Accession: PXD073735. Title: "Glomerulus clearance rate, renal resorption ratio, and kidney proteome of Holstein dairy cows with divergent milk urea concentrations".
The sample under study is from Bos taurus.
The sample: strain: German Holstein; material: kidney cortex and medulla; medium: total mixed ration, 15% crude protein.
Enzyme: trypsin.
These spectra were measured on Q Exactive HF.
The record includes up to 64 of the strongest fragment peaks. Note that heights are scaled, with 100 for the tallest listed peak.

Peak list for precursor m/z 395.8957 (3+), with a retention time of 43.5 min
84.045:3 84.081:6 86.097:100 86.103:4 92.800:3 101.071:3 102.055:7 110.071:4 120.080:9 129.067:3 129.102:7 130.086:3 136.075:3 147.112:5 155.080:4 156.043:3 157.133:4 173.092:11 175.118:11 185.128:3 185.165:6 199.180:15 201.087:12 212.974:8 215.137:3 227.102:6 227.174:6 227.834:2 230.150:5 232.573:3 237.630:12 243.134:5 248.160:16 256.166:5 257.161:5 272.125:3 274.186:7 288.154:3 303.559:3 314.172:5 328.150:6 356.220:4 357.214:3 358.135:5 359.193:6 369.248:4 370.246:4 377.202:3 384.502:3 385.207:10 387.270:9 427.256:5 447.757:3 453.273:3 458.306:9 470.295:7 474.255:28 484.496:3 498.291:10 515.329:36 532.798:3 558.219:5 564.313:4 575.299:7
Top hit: LLEAAITPETK
Confidence: 99%
Modified residues: none | Chemical formula: C53H92N12O18 | Error: +0.0 ppm | Share of listed intensity explained: 66% | Cleavages seen: 9 of 10 | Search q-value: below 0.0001 | Measured neutral mass: 1184.665 Da
Identified fragments: 84.045: immonium E-H2O, 84.081: immonium K-NH3, 86.097: immonium L/I, 102.055: immonium E, 129.102: y1-H2O, 130.086: y1-NH3, 147.112: y1, 157.133: internal AI-CO, 173.092: internal EA-CO, 185.128: internal AI, 199.180: a2, 201.087: internal EA, 215.137: internal IT, 227.102: internal PE, 227.174: b2, 230.150: y2-H2O, 237.630: y4²⁺, 243.134: internal LE, 248.160: y2, 256.166: internal AAI, 272.125: internal EAA, 288.154: y5²⁺, 314.172: internal LEA, 328.150: internal TPE, 356.220: b3, 357.214: internal AAIT, 359.193: y3-H2O, 377.202: y3, 385.207: internal LEAA, 427.256: b4, 470.295: a5, 474.255: y4, 498.291: b5, 575.299: y5